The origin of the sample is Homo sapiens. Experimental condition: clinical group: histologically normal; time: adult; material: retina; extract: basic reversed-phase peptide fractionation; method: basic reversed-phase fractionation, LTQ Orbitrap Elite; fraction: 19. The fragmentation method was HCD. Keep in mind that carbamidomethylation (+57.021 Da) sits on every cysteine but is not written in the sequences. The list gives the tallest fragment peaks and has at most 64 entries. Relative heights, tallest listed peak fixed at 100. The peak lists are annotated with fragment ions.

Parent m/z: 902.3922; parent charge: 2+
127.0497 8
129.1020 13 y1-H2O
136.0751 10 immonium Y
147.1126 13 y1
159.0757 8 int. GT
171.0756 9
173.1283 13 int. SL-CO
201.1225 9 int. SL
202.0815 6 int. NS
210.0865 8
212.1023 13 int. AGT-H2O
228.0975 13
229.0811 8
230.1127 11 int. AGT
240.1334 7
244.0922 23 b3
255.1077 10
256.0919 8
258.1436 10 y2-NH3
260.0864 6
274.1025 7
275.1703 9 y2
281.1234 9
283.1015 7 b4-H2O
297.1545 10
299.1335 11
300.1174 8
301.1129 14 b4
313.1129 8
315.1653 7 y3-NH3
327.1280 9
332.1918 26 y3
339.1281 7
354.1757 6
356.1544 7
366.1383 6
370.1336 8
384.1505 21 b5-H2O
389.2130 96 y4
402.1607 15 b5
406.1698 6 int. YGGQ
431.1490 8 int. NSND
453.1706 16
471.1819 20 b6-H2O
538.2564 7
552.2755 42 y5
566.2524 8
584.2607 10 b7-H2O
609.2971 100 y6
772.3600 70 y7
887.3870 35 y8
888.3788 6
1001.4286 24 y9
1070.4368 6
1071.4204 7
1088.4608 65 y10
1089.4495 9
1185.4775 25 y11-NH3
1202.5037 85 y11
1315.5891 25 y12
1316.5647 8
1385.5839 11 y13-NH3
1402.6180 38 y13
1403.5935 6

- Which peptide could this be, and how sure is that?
  GDAGTSLNSNDYGYGGQK
Confidence: 0.99
Alternatives: none in contention

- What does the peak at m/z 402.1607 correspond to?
  The peak at m/z 402.1607 is b5: the first 5 residues (GDAGT), charge 1+.

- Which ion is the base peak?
  The ion y6 accounts for m/z 609.2971: the last 6 residues (GYGGQK), charge 1+.

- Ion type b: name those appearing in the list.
  b3, b4 and b5.